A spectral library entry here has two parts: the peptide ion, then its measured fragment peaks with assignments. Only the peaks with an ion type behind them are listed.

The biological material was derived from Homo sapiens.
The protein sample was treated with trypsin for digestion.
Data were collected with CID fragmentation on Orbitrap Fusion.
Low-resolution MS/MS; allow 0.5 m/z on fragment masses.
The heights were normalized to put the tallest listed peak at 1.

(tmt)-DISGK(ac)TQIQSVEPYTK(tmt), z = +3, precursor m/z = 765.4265
369.22:0.08 <y4²⁺>,
376.26:0.11 <y1>,
477.09:0.06 <y2>,
501.33:0.07 <b7²⁺>,
557.96:0.33 <b8²⁺>,
622.11:0.18 <b9²⁺>,
640.28:0.11 <y3>,
656.51:0.39 <b10-H2O²⁺>,
665.45:0.21 <b10²⁺>,
705.88:1.00 <b11-H2O²⁺>,
737.32:0.60 <y4>,
753.32:0.19 <y11-NH3²⁺ or y11-H2O²⁺>,
772.32:0.06 <b5>,
779.46:0.10 <b12²⁺>,
866.47:0.59 <y5>,
867.52:0.17 <y5 13C>,
965.38:0.09 <y6>,
1001.41:0.12 <b7>
Est. probability: 0.99